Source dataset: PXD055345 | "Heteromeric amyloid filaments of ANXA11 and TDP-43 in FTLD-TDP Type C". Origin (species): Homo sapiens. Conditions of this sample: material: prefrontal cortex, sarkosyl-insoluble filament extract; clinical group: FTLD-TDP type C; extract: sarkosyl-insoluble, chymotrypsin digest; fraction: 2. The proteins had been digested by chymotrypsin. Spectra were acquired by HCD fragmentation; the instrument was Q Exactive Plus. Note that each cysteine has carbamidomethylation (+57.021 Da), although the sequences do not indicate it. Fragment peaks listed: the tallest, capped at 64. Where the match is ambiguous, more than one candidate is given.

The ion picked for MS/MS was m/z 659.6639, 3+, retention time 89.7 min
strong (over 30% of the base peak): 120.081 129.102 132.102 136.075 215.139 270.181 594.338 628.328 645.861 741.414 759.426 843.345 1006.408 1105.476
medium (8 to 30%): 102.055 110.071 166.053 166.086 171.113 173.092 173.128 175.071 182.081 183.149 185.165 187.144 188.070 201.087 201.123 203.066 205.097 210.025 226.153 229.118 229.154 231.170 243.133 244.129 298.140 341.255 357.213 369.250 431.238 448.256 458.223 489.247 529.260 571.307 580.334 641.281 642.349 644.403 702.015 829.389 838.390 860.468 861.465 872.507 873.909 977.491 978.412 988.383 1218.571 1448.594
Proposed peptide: DSLTSHSDYVIDDKVAVL - 99%
Mods: none
Calculated monoisotopic mass: 1975.9739 Da
Precursor error: -2.0 ppm
Cleavages seen: 10 of 17
Species: Homo sapiens
Peak assignments: immonium H = 110.071 | y(1) = 132.102 | immonium Y = 136.075 | int VA = 171.113 | int SL-CO = 173.128 | a(2) = 175.071 | int LT-CO = 187.144 | int SL = 201.123 | b(2) = 203.066 | int LT = 215.139 | int ID = 229.118 | y(2) = 231.170 | int DK = 244.129 | int VAV = 270.181 | b(3)-H2O = 298.140 | int DDKV = 458.223 | b(6) = 641.281 | y(6) = 644.403 | y(7)-H2O = 741.414 | y(7) = 759.426 | b(15)-H2O++ = 829.389 | b(15)++ = 838.390 | b(8) = 843.345 | y(8) = 872.507 | b(16)++ = 873.909 | a(9) = 978.412 | b(9) = 1006.408 | b(10) = 1105.476 | b(11) = 1218.571